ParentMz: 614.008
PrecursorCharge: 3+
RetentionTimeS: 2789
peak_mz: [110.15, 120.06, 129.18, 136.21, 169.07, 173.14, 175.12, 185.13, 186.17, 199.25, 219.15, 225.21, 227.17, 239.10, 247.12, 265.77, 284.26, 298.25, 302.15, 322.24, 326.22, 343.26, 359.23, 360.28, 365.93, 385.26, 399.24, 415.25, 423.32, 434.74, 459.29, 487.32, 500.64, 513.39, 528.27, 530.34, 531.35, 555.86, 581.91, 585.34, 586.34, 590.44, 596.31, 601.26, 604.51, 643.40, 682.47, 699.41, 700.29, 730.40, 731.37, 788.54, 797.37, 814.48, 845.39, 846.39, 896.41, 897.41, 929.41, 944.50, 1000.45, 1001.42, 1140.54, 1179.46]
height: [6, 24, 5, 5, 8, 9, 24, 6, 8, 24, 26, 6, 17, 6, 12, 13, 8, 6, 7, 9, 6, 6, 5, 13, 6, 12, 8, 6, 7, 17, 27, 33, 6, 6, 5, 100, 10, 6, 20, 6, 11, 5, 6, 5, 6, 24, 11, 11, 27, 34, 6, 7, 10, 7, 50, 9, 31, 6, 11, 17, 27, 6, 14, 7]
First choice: VFQTHSPVVDSIAVK(cam)R
Confidence: highly likely, 90%
Other candidates: n/a
Calculated mass: 1839.0003 Da
Backbone bonds with an ion: 11 of 15
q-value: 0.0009
Residues the ladder does not order: V1-F2, Q3-S6
Interpreted peaks: 110.15 -> imm. H; 120.06 -> imm. F; 175.12 -> y1; 219.15 -> a2; 247.12 -> b2; 265.77 -> y4^2; 322.24 -> y5^2; 343.26 -> y2-NH3; 360.28 -> y2; 365.93 -> y6^2; 399.24 -> b7^2; 423.32 -> y7^2; 459.29 -> y3; 530.34 -> y4; 531.35 -> y4 M+1; 555.86 -> b10^2; 590.44 -> b11-H2O^2; 596.31 -> b5-NH3; 643.40 -> y5; 682.47 -> b13-H2O^2; 700.29 -> b6; 730.40 -> y6; 731.37 -> y6 M+1; 788.54 -> y14-H2O^2; 797.37 -> b7 or y14^2; 845.39 -> y7; 846.39 -> y7 M+1; 896.41 -> b8; 897.41 -> b8 M+1; 944.50 -> y8; 1140.54 -> y10; 1179.46 -> b11-H2O

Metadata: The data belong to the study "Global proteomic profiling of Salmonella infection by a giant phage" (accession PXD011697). The material is from Salmonella phage SPN3US. Sample conditions: material: cells; medium: M9CA medium with glucose. The protease here was trypsin. The mass spectrometer was Orbitrap Fusion Lumos. MS2 resolution: low (0.5 m/z tolerance).